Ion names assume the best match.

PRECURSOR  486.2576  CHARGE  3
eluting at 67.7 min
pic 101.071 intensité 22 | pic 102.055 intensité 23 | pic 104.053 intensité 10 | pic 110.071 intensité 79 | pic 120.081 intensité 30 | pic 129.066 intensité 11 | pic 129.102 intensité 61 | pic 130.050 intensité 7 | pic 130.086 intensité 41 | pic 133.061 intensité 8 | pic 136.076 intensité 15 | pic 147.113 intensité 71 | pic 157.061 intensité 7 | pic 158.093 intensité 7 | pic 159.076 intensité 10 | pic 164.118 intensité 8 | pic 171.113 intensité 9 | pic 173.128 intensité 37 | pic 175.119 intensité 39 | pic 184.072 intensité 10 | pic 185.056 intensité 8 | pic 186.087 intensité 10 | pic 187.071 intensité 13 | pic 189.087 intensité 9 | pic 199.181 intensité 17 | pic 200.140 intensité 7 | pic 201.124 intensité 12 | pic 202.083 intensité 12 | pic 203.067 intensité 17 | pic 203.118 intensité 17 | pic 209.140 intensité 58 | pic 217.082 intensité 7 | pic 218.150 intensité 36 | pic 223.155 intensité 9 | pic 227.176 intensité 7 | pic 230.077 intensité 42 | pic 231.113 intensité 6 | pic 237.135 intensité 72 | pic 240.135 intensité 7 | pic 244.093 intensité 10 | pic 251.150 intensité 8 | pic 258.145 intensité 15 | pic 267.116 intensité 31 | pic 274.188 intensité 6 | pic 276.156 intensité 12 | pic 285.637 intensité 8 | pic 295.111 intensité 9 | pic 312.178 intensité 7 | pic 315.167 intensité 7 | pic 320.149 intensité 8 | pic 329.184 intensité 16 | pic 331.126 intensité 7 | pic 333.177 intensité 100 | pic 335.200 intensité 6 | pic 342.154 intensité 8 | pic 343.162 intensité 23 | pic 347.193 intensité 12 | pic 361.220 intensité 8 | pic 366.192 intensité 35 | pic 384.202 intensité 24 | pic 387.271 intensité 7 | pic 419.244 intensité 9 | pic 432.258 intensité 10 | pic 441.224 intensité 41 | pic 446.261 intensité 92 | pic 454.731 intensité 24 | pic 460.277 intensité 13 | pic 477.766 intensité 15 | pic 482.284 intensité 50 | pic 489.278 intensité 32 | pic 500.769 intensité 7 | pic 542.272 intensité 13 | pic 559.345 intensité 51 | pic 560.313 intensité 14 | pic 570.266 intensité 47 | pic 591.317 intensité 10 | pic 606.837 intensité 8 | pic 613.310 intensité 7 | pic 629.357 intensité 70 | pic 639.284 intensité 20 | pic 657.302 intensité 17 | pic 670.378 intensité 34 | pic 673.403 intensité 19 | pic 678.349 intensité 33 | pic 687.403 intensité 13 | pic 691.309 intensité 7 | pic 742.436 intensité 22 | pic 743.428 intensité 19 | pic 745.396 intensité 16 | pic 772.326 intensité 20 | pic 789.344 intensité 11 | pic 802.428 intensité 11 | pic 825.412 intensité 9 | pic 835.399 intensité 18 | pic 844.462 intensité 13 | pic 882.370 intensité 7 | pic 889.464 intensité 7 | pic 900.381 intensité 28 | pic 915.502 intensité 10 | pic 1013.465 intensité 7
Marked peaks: 175.119: y1+ +R | 361.220: y3+ +VS | 432.258: y4+ +A | 489.278: y5+ +G | 560.313: y6+ +A | 745.396: y9+ +GGA | 844.462: y10+ +V | 915.502: y11+ +A | 201.124: b2+ +SL | 542.272: b5+ +FGH | 613.310: b6+ +A | 158.093: y1-NH3+ | 173.128: a2+ | 110.071: imm H | 120.081: imm F
Potential peptides: {"SLFGHAVGGAAGAVSR": "high, 99%"}
Molecular formula: C63H101N21O19 | Calculated mass: 1455.7583 Da | Precursor mass error: -5.0 ppm | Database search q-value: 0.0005
Likely co-fragmented peptide: HVFGESDQLIGEK/3 at m/z 486.91, with 147.113: y1+ | 237.135: b2+ | 276.156: y2+ | 333.177: y3+ | 384.202: b3+ | 441.224: b4+ | 446.261: y4+ | 559.345: y5+ | 570.266: b5+ | 657.302: b6+ | 687.403: y6+ | 772.326: b7+ | 802.428: y7+ | 889.464: y8+ | 900.381: b8+ | 1013.465: b9+

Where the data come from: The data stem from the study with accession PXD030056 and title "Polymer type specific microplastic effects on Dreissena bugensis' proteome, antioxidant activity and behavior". Sample from Dreissena rostriformis bugensis. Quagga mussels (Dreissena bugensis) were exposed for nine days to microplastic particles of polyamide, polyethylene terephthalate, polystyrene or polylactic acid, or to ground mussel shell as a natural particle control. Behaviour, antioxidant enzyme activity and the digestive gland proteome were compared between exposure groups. Conditions of this sample: material: digestive gland. Digestion was done with trypsin. Acquisition instrument: Q Exactive HF-X.